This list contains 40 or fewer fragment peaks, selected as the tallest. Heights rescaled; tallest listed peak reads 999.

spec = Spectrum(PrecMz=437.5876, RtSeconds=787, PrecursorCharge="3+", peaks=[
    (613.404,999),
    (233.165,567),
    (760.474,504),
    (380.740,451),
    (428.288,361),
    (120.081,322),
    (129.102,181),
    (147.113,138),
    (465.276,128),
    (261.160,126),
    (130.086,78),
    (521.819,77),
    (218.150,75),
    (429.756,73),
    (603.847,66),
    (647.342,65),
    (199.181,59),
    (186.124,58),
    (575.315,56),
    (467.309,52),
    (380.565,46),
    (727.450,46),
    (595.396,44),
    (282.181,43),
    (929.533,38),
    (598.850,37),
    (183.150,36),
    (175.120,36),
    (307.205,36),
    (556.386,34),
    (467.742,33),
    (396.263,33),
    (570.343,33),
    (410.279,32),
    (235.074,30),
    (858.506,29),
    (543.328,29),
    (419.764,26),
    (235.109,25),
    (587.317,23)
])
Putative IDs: {"NGPLAAEKVQGVK": "90%"}
Theoretical neutral mass: 1309.7354 Da
Intensity explained: 17%
Bonds covered: 6 of 12
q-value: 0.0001
Protein: Elongation factor 2 (fusA, Q6LXI2)
Residues: 577-589
Species: Methanococcus maripaludis
Neutral mass: 1309.741 Da
Fragment ions: 129.102 = y1-H2O, 130.086 = y1-NH3, 147.113 = y1, 380.565 = y11+++, 429.756 = y8++, 465.276 = y9++, 521.819 = y10++, 570.343 = y11++, 598.850 = y12++, 858.506 = y8, 929.533 = y9
Further peaks fit a co-eluting peptide: LFGKPIAK, 2+, precursor 437.28. Ions: 218.150 = y2, 261.160 = b2, 428.288 = y4, 543.328 = b5, 556.386 = y5, 613.404 = y6, 727.450 = b7, 760.474 = y7

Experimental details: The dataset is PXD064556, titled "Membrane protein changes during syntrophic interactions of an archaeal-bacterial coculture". Species in the dataset: Nitratidesulfovibrio vulgaris str. Hildenborough and Methanococcus maripaludis S2. enzyme=trypsin. Mass spectrometer: Orbitrap Exploris 480. Fragmentation method: HCD.